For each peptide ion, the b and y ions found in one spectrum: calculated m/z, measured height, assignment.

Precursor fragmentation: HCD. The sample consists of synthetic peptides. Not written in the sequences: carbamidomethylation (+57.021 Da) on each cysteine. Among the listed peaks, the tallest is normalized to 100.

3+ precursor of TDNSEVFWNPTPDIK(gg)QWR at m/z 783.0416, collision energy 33
175.119:6 <y1>
217.082:19 <b2>
331.125:13 <b3>
361.198:6 <y2>
418.157:4 <b4>
422.743:2 <y5 2+>
489.257:8 <y3>
528.783:39 <y7 2+>
547.199:6 <b5>
579.307:4 <y8 2+>
627.833:9 <y9 2+>
646.268:5 <b6>
684.855:4 <y10 2+>
731.395:10 <y4>
793.336:7 <b7>
844.479:21 <y5>
851.428:2 <y12 2+>
959.506:9 <y6>
1056.558:100 <y7>
1157.606:8 <y8>
1254.659:50 <y9>
1368.702:12 <y10>
1554.781:2 <y11>

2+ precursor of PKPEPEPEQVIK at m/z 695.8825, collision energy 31
147.113:11 <y1>
226.155:80 <b2>
260.197:7 <y2>
323.208:2 <b3>
357.213:2 <y6 2+>
359.265:3 <y3>
452.250:8 <b4>
470.261:50 <y8 2+>
487.324:5 <y4>
516.753:6 <b9 2+>
534.782:1 <y9 2+>
566.288:5 <b10 2+>
583.309:47 <y10 2+>
622.830:2 <b11 2+>
647.356:24 <y11 2+>
678.346:4 <b6>
713.419:38 <y6>
842.462:3 <y7>
904.441:1 <b8>
939.515:89 <y8>
1032.500:2 <b9>
1068.557:5 <y9>
1131.568:5 <b10>
1165.610:100 <y10>
1244.652:3 <b11>

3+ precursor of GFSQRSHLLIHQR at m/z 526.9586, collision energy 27
175.119:18 <y1>
205.097:7 <b2>
220.622:11 <y3 2+>
277.164:7 <y4 2+>
303.178:11 <y2>
333.706:11 <y5 2+>
390.248:32 <y6 2+>
400.694:61 <b7 2+>
440.236:54 <y3>
457.236:100 <b8 2+>
458.777:7 <y7 2+>
513.778:82 <b9 2+>
553.320:82 <y4>
570.320:25 <b10 2+>
576.289:7 <b5>
580.344:7 <y9 2+>
638.849:4 <b11 2+>
644.373:21 <y10 2+>
663.321:11 <b6>
666.405:86 <y5>
687.889:82 <y11 2+>
702.878:7 <b12 2+>
779.489:25 <y6>
800.380:36 <b7>
913.464:7 <b8>
1139.632:7 <b10>

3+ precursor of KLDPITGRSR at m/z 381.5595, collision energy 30
175.119:2 <y1>
242.186:2 <b2>
288.664:1 <y5 2+>
345.206:1 <y6 2+>
357.213:2 <b3>
393.733:100 <y7 2+>
451.246:13 <y8 2+>
507.788:22 <y9 2+>
576.321:3 <y5>
689.405:1 <y6>

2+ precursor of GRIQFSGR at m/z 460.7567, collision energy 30
175.119:58 <y1>
214.130:32 <b2>
228.140:2 <b4 2+>
232.140:12 <y2>
301.674:2 <b5 2+>
319.172:28 <y3>
327.214:14 <b3>
345.190:3 <b6 2+>
354.195:12 <y6 2+>
455.272:32 <b4>
466.241:85 <y4>
594.299:78 <y5>
602.341:29 <b5>
689.373:34 <b6>
707.383:100 <y6>
746.394:42 <b7>

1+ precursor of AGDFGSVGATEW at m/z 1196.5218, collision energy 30
129.066:10 <b2>
205.097:67 <y1>
244.093:78 <b3>
334.140:27 <y2>
391.161:25 <b4>
435.187:33 <y3>
448.183:91 <b5>
506.225:13 <y4>
535.215:100 <b6>
563.246:37 <y5>
634.283:69 <b7>
662.314:30 <y6>
691.305:40 <b8>
749.346:9 <y7>
762.342:31 <b9>
806.368:4 <y8>
863.389:12 <b10>
992.432:6 <b11>

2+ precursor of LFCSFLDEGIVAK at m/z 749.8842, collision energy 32
147.113:46 <y1>
218.150:62 <y2>
261.160:92 <b2>
317.218:69 <y3>
421.190:35 <b3>
430.302:11 <y4>
487.324:41 <y5>
508.222:15 <b4>
616.366:50 <y6>
619.808:11 <y11 2+>
655.291:4 <b5>
731.393:81 <y7>
844.477:91 <y8>
991.546:56 <y9>
1078.578:100 <y10>
1238.609:69 <y11>
1385.677:7 <y12>

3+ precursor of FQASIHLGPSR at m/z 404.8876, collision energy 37
175.119:17 <y1>
262.151:2 <y2>
276.134:9 <b2>
333.688:34 <y6 2+>
347.171:1 <b3>
359.204:12 <y3>
390.230:2 <y7 2+>
416.225:100 <y4>
433.746:2 <y8 2+>
469.264:2 <y9 2+>
529.309:80 <y5>
666.368:36 <y6>
779.452:4 <y7>
866.484:6 <y8>
937.521:1 <y9>

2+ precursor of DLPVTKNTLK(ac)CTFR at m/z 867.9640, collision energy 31
175.119:3 <y1>
229.118:7 <b2>
322.187:2 <y2>
326.171:18 <b3>
423.235:3 <y3>
526.287:2 <b5>
583.266:11 <y4>
605.324:6 <y9 2+>
655.848:21 <y10 2+>
705.382:5 <y11 2+>
753.371:11 <y5>
753.909:100 <y12 2+>
810.451:15 <y13 2+>
866.455:7 <y6>
967.503:17 <y7>
1081.546:54 <y8>
1209.641:24 <y9>
1310.688:36 <y10>
1409.757:8 <y11>
1506.810:10 <y12>

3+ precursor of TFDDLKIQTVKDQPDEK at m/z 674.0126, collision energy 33
147.113:31 <y1>
249.123:75 <b2>
276.155:88 <y2>
364.150:23 <b3>
391.182:7 <y3>
430.211:9 <y7 2+>
479.177:23 <b4>
479.746:4 <y8 2+>
481.253:3 <b8 2+>
488.235:60 <y4>
530.269:5 <y9 2+>
531.777:1 <b9 2+>
592.261:10 <b5>
594.299:6 <y10 2+>
616.294:22 <y5>
650.841:20 <y11 2+>
702.872:8 <b12 2+>
714.888:31 <y12 2+>
720.356:4 <b6>
731.321:33 <y6>
766.901:5 <b13 2+>
771.430:32 <y13 2+>
815.428:6 <b14 2+>
828.944:23 <y14 2+>
833.440:9 <b7>
859.416:42 <y7>
872.941:17 <b15 2+>
886.457:100 <y15 2+>
937.463:2 <b16 2+>
958.484:13 <y8>
959.991:12 <y16 2+>
961.499:10 <b8>
1059.532:21 <y9>
1062.547:5 <b9>
1161.615:4 <b10>
1187.590:16 <y10>
1300.674:16 <y11>

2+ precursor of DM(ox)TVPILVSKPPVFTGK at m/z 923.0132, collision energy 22
147.113:1 <y1>
204.134:4 <y2>
263.070:13 <b2>
305.182:6 <y3>
364.117:21 <b3>
452.250:7 <y4>
463.186:47 <b4>
560.238:1 <b5>
586.856:2 <y11 2+>
673.323:6 <b6>
691.924:100 <y13 2+>
741.458:8 <y14 2+>
745.424:38 <y7>
786.407:8 <b7>
791.982:5 <y15 2+>
865.500:11 <y16 2+>
873.519:7 <y8>
885.475:13 <b8>
960.551:21 <y9>
972.507:3 <b9>
1059.620:15 <y10>
1100.602:4 <b10>
1172.704:12 <y11>
1285.788:2 <y12>
1382.841:90 <y13>
1393.776:2 <b13>

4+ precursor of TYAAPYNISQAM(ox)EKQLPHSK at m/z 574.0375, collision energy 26
147.113:2 <y1>
234.145:3 <y2>
265.118:16 <b2>
336.155:14 <b3>
407.193:12 <b4>
467.238:4 <y12 3+>
468.257:11 <y4>
504.245:13 <b5>
504.933:2 <y13 3+>
557.290:3 <y9 2+>
581.341:2 <y5>
592.808:11 <y10 2+>
629.652:44 <y16 3+>
653.332:8 <y17 3+>
656.838:15 <y11 2+>
667.309:7 <b6>
687.335:2 <b18 3+>
700.354:100 <y12 2+>
709.399:2 <y6>
756.896:24 <y13 2+>
781.352:22 <b7>
813.917:17 <y14 2+>
894.436:3 <b8>
895.449:6 <y15 2+>
943.975:6 <y16 2+>
966.537:1 <y8>

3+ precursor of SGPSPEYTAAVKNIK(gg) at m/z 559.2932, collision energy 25
145.061:13 <b2>
242.114:9 <b3>
261.156:25 <y1>
329.146:18 <b4>
358.227:3 <y5 2+>
374.240:4 <y2>
393.745:8 <y6 2+>
429.264:4 <y7 2+>
479.788:3 <y8 2+>
488.283:7 <y3>
555.241:4 <b6>
561.319:2 <y9 2+>
616.378:21 <y4>
651.820:2 <b13 2+>
674.367:100 <y11 2+>
708.362:2 <b14 2+>
715.446:21 <y5>
717.883:23 <y12 2+>
766.409:36 <y13 2+>
786.483:22 <y6>
794.920:3 <y14 2+>
819.352:5 <b8>
857.520:13 <y7>
890.389:5 <b9>
958.568:5 <y8>
961.426:3 <b10>
1060.495:2 <b11>
1121.631:3 <y9>